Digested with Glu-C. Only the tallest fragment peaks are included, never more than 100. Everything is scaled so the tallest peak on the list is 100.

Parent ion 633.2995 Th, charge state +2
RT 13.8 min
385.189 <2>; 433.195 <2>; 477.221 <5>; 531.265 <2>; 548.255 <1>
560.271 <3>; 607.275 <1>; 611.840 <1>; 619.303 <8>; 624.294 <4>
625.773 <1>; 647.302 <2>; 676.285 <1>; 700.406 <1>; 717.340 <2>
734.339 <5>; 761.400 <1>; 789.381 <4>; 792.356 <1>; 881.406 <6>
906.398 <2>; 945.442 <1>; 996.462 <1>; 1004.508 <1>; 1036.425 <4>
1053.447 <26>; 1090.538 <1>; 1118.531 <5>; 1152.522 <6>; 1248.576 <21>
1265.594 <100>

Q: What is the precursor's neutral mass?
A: The neutral mass is 1264.584 Da, from (m/z − 1.00728) × 2.

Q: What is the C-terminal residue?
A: E, glutamate.

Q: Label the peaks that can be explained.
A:
y(4)	477.221
y(6)	619.303
y(7)	734.339
y(8)	881.406
y(10)	1053.447
y(11)	1152.522
b(6)	647.302
b(8)	789.381
b(10)	1004.508
b(11)	1118.531
y(10)-NH3	1036.425
p-H2O++	624.294
p	1265.594

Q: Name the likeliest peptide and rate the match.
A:
  LVGDFDAASKNE (prob. 99%)

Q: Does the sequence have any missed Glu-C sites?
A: None.

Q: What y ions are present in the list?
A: y4, y6, y7, y8, y10 and y11.

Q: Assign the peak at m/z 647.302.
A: The ion b(6) gives the peak at m/z 647.302; it corresponds to the first 6 residues (LVGDFD), charge 1+.